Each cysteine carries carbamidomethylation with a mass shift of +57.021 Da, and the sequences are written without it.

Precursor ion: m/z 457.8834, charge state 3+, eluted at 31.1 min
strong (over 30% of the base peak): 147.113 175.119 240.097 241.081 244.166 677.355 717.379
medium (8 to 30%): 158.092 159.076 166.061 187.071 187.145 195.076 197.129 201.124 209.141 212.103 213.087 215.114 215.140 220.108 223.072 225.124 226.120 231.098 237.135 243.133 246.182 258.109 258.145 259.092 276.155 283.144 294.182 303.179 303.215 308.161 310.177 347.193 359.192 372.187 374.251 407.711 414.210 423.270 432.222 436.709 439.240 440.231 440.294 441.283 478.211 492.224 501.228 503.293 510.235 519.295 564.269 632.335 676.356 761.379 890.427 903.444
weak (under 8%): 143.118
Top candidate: (-18.01)-EQLEEEEEAKR
Confidence: 50%
Other possibilities: something unlisted (50%)
Measured neutral mass: 1370.628 Da
Explained peaks: y_1-NH3 = 158.092 | y_1 = 175.119 | a_2 = 212.103 | b_2-NH3 = 223.072 | b_2 = 240.097 | y_2 = 303.215 | y_5-NH3^2 = 308.161 | y_6-H2O^2 = 372.187 | y_3 = 374.251 | y_7-H2O^2 = 436.709 | y_8-H2O^2 = 501.228 | y_4 = 503.293 | y_8^2 = 510.235 | y_5 = 632.335 | y_6 = 761.379 | y_7 = 890.427

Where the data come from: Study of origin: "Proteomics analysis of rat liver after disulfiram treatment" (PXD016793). Sample from Rattus norvegicus. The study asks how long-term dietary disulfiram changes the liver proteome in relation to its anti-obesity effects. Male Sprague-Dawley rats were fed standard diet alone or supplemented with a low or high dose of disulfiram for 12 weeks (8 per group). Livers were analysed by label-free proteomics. Proteolysis: trypsin. Measured on Q Exactive (HCD).